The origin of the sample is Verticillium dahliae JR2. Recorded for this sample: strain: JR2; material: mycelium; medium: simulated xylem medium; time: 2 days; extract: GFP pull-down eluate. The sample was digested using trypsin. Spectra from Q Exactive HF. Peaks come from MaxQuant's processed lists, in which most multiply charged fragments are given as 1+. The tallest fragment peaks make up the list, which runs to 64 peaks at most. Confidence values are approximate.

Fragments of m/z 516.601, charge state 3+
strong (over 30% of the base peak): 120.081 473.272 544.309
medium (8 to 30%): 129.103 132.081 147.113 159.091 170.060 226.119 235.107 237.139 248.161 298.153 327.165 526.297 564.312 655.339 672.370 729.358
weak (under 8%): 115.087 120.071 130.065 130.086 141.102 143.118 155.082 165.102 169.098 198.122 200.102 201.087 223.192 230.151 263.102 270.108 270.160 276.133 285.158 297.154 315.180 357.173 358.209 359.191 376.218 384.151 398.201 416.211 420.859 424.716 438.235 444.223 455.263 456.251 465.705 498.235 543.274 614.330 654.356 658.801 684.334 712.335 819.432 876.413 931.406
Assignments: imm. F (120.08), y4 (473.27), y5 (544.31), b6 (729.36), internal-PQ (226.12), imm. W (159.09), y6-NH3 (655.34), y2 (248.16), internal-DF-CO (235.11), y1-H2O (129.10), b2-NH3 (298.15), y6 (672.37), y4²⁺ (237.14), y1 (147.11), internal-PQT (327.17), y5-H2O (526.30), b5 (614.33), y3 (376.22), y1-NH3 (130.09), y3-H2O (358.21), y3-NH3 (359.19), b2 (315.18), internal-EA (201.09), b4-NH3 (498.24), internal-QAP (297.15), y2-H2O (230.15), internal-APQT (398.20), y6-H2O (654.36), b3 (444.22), y4-H2O (455.26), internal-DF (263.10), internal-FQ (276.13), internal-QA (200.10), internal-AP-CO (141.10), internal-PQ-CO (198.12), y7 (819.43), y4-NH3 (456.25), b6-NH3 (712.34), internal-AP (169.10), b7 (876.41)
Best hit: WKEAVDFQAPQTK
Est. probability: 99%
Close rivals: none
Mods: none
Molecular formula: C71H106N18O21
Cleavages seen: 10 of 12
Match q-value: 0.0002
Taxon: Verticillium dahliae
Order not fixed by the main ion series: W1-K2, A4-V5